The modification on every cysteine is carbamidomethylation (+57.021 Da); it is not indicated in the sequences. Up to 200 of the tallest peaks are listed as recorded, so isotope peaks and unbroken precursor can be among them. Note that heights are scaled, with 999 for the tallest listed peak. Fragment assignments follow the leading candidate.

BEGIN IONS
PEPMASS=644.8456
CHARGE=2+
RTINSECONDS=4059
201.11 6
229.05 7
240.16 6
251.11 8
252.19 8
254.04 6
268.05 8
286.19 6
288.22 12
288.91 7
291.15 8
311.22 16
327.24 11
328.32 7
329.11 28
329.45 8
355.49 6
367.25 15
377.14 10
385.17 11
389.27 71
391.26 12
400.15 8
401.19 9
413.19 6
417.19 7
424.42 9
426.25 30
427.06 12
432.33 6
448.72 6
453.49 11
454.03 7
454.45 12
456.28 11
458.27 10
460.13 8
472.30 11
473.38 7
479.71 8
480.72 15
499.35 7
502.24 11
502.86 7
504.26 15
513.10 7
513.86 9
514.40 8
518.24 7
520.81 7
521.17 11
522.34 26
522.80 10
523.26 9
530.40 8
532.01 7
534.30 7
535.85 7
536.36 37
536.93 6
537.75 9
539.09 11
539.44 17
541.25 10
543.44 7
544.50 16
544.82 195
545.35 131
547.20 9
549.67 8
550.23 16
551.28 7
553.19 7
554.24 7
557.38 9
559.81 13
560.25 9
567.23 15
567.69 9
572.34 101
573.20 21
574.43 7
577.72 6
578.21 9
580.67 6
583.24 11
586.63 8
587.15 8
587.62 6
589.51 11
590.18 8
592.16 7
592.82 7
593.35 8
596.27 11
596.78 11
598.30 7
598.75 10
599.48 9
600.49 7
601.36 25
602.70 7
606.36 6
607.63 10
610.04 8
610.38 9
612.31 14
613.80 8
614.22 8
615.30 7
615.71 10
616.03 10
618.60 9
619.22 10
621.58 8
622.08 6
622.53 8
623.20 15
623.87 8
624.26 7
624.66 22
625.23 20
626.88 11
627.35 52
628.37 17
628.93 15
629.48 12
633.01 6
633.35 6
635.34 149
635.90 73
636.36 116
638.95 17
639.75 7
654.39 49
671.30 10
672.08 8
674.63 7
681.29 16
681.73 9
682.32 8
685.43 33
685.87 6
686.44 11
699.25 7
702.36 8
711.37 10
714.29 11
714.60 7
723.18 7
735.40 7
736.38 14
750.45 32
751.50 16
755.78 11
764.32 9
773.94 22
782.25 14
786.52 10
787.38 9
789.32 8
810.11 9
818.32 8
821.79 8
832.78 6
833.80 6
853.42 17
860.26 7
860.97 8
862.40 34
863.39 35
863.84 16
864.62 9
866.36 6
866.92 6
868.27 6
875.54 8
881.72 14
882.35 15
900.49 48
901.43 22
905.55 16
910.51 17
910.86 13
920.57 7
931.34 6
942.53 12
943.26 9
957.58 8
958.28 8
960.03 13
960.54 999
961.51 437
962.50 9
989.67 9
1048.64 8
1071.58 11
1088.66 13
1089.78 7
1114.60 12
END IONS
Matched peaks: 329.11 is b3 | 389.27 is y3 | 426.25 is b4 | 522.34 is b5-NH3 | 544.82 is y9++ | 601.36 is y10++ | 635.34 is y5 | 635.90 is precursor-H2O++ | 654.39 is b6 | 750.45 is y6 | 751.50 is y6 M+1 | 863.39 is y7 | 900.49 is b8 | 901.43 is b8 M+1 | 960.54 is y8 | 961.51 is y8 M+1
Possible identities:
- SLKPLDMDTLR (prob. 99%)
Modifications: none
Molecular formula: C55H97N15O18S
Share of listed intensity explained: 50%
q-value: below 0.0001
Species: Prymnesium parvum
Measured neutral mass: 1287.677 Da

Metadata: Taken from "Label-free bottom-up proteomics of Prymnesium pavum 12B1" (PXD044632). Biological source: Prymnesium parvum. The sample: strain: 12B1; material: lyophilized cell pellet; extract: tryptic peptides (urea/SDS lysate). Proteins were proteolysed with trypsin. Data were collected with CID fragmentation on Orbitrap Fusion. Low-resolution MS/MS; allow 0.5 m/z on fragment masses.